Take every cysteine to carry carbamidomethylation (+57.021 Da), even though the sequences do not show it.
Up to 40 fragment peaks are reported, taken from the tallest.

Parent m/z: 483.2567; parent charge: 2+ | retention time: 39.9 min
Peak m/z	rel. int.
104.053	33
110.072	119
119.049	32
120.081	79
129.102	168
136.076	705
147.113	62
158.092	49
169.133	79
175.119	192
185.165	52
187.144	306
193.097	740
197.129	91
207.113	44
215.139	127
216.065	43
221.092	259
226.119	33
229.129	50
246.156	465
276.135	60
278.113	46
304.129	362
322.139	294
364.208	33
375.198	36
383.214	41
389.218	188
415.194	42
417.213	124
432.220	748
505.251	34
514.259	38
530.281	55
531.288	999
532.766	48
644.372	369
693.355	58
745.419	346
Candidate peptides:
#1 GYTLVGEAR [99%]
Mods: none
Formula: C42H68N12O14
Calculated mass: 964.4978 Da
Precursor error: +1.1 ppm
Backbone bonds with an ion: 7 of 8
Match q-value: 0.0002
Source protein: Sushi domain-containing protein (A0ABI7W889)
Taxon: Felis catus
Observed mass: 964.499 Da
Residues the ladder does not order: G1-Y2
Fragment annotation: 531.288 y5, 432.220 y4, 193.097 a2, 136.076 imm. Y, 246.156 y2, 644.372 y6, 304.129 b3-H2O, 745.419 y7, 187.144 TL-CO internal, 322.139 b3, 221.092 b2, 175.119 y1, 215.139 TL internal, 417.213 b4-H2O, 197.129 TL-H2O internal, 229.129 y2-NH3, 158.092 y1-NH3, 415.194 y4-NH3, 514.259 y5-NH3, 375.198 y3, 364.208 y7-H2O^2

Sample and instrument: Sample origin: Felis catus. Recorded for this sample: strain: domestic short hair; material: kidney; health: AA amyloidosis with renal failure; setting: animal shelter. Protease for the digest: trypsin. Recorded with HCD fragmentation (instrument: Q Exactive).